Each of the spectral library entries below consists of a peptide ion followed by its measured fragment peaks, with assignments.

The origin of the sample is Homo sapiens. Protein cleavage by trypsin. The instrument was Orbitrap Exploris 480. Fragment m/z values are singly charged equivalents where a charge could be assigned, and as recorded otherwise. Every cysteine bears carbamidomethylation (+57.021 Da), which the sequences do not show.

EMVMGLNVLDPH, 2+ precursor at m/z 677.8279
110.072 23 Imm-H
120.081 28
129.102 16
130.052 6
130.066 20
130.086 10
133.044 10
136.076 40
147.113 17
156.077 30 y1
159.092 56
167.083 8
173.128 12
185.092 20
187.144 14
201.123 16
203.120 7
207.113 9
214.119 9
215.140 16
226.692 34
226.723 18
233.095 33 a2
235.118 36 y2-H2O
235.144 8
243.077 11 b2-H2O
253.129 100 y2
260.197 10
261.090 60 b2
263.141 31
273.135 9
274.138 9
301.129 42
322.158 8
334.301 7
339.206 8
342.147 22 b3-H2O
350.150 7 y3-H2O
360.160 35 b3
368.156 23 y3
377.181 49
378.186 54
397.189 9
397.247 15
401.201 7
414.213 16
415.215 22
416.195 7 internal-MGLN
419.212 9
437.218 7
449.208 7
461.750 6
470.260 7
481.239 13 y4
486.290 25
515.272 7
530.214 19 b5-H2O
536.274 31
564.261 12
580.306 10 y5
632.327 16
660.326 20
671.322 9
694.355 27 y6
743.385 12
826.493 8
842.449 9
864.455 59 y8
995.490 49 y9
1094.552 12 y10
Est. probability: 99%

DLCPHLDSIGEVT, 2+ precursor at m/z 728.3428
110.071 5 Imm-H
120.065 10 y1
120.081 10
129.103 5
130.065 5
132.080 3
133.043 12 Imm-C(cam)
136.076 9
147.113 6
150.059 5
159.092 10
159.113 3
169.134 4
173.129 5
175.120 3
178.052 3
183.113 3
185.127 2
185.164 3
187.071 14 internal-GE
187.106 3
197.129 4
199.180 11
201.123 23 a2
202.083 2
210.026 4
219.133 18 y2
221.127 2
226.688 4
226.718 5
227.175 6
228.133 2
229.119 7 b2
237.091 5
260.138 2
286.139 5 internal-GEV
298.139 2
312.156 2
389.147 4 b3
503.241 3
512.254 3
554.757 5 b10++
592.306 3
619.281 4 b11++
623.258 4 b5
627.317 3
657.361 3
693.400 3
702.321 3 y7-H2O
708.343 3 a6
710.339 4
711.418 3
720.355 6
736.345 7 b6
753.880 3
762.887 5
805.365 2
810.426 4
810.915 3
811.430 4
820.443 3
823.384 3
849.411 15
851.385 12 b7
853.404 4
868.442 4
876.391 3
919.999 8
924.486 2
938.401 13 b8
939.430 3
948.473 6
949.499 3
950.459 3
955.428 3
970.504 4
981.458 5
982.449 4
983.422 4
1009.440 6
1024.499 3
1033.474 25 b9-H2O
1051.492 18 b9
1058.456 8
1059.484 4
1108.505 18 b10
1109.523 11
1114.465 3
1124.482 4
1209.571 14 y11-H2O
1219.551 3 b11-H2O
1227.549 4 y11
1228.521 10
1229.539 6
1237.552 100 b11
1237.918 4
1254.580 14
1336.611 3 b12
1437.700 8
1637.856 11
Est. probability: 99%

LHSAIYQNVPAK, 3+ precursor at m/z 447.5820
110.072 3 Imm-H
120.081 8
129.102 5 y1-H2O
130.086 1 y1-NH3
136.076 18 Imm-Y
141.102 1
144.048 6
147.112 5 y1
149.024 1
149.045 10
150.045 3
151.041 4
156.077 3
165.102 2
167.055 5
168.056 2
169.053 3
169.098 2
173.057 2
173.127 1
175.119 2
178.053 2
186.123 1
187.145 1
191.118 1
199.181 1
201.123 3 y2-NH3
204.135 3
210.025 9
218.150 3 y2
223.064 4
224.064 2
225.043 2
226.710 4
228.098 1
231.115 1
235.057 1
235.120 1
244.167 1
246.126 2
247.657 1
249.125 1
251.151 3 b2
253.129 9
297.193 2 y3-H2O
304.095 4
315.203 15 y3
341.019 5
342.017 8
343.015 37
345.000 2
357.069 2
359.028 14
360.029 17
361.025 100
381.228 3
391.218 4
409.218 6 b4
429.086 6
431.086 24
460.249 1
494.309 9 a5
522.303 10 b5
528.318 5 y5
589.321 4
593.376 6
607.308 2
617.352 1
620.284 3
639.350 6 y6-NH3
656.372 3 y6
665.329 1
668.292 1
685.371 3 b6
724.419 3
741.413 1
749.346 3
798.443 1
878.456 3
Est. probability: 99%

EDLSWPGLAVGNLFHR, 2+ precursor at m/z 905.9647
110.071 4 Imm-H
120.081 5 Imm-F
136.076 7
159.092 10 Imm-W
171.113 3
175.119 6 y1
197.129 3
203.103 37
215.139 8
225.124 4
226.695 5
227.102 9
228.136 3 internal-AVG
230.078 4
245.077 4 b2
284.125 4
298.136 3
300.119 3
317.145 6
343.162 8
348.152 4
358.160 4 b3
397.172 3
403.182 29
409.173 4
413.238 3
415.183 3
427.179 12 b4-H2O
428.249 4
445.196 5 b4
454.193 12
456.243 5
472.206 4
486.237 3
500.178 4
533.291 3
534.225 4
555.256 4
557.302 5
567.278 5
573.261 5
585.285 20
590.835 16 y11++
601.260 8
603.281 5 a5
613.261 9 b5-H2O
619.270 3
631.280 3 b5
670.382 7
691.352 12
698.374 9
720.385 4
739.417 5
743.405 11 y6
792.405 10
793.410 14
809.387 3
810.446 9
838.482 5
842.476 8 y7
849.421 12
870.414 5
888.414 19
889.429 5
913.504 11 y8
923.536 6
944.555 10
1001.504 7
1006.526 3
1020.516 23
1022.510 5
1035.509 7
1083.601 8 y10
1091.552 68
1112.646 82
1120.590 3
1148.578 10
1180.658 100 y11
1182.641 5
1190.621 36
1205.609 9
1225.739 6
1226.727 3
1338.698 5
1349.707 3 y12-NH3
1354.764 13
1356.694 6
1366.740 13 y12
1381.647 10
1395.721 10
1453.781 3 y13
1467.747 4
1495.725 7
1567.773 4
1581.796 4
1607.792 3
1609.779 17
1791.886 9
1810.903 42
2393.152 11
Est. probability: 99%

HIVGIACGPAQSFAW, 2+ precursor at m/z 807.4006
110.071 30 Imm-H
120.080 83 Imm-F
129.103 17
130.065 17
134.932 12
136.076 58
143.118 29 internal-GI-CO
159.091 56 Imm-W
169.133 20
171.112 18 internal-GI
183.149 20
188.071 47
201.124 17
205.098 51 y1
215.139 16
226.698 71
228.133 14
242.150 15 internal-GIA
251.151 36 b2
276.134 74 y2
286.153 22
297.157 18 internal-PAQ
318.943 14
350.223 18 b3
404.715 14 b8++
488.754 14 b10++
489.247 14
520.325 38 b5
555.228 15
583.802 13
591.359 26 b6
612.317 34
655.334 14
682.350 14
724.380 20
751.389 38 b7
972.432 16
976.499 38 b10
991.465 14
992.505 17
1052.531 34
1070.491 17
1104.550 54 b11
1109.474 83
1173.578 100 b12-H2O
1179.037 14
1180.597 13
1185.582 16
1191.582 23
1191.592 90 b12
1223.645 22
1338.683 22 b13
1339.666 20
1386.743 18
1410.721 21
Est. probability: 99%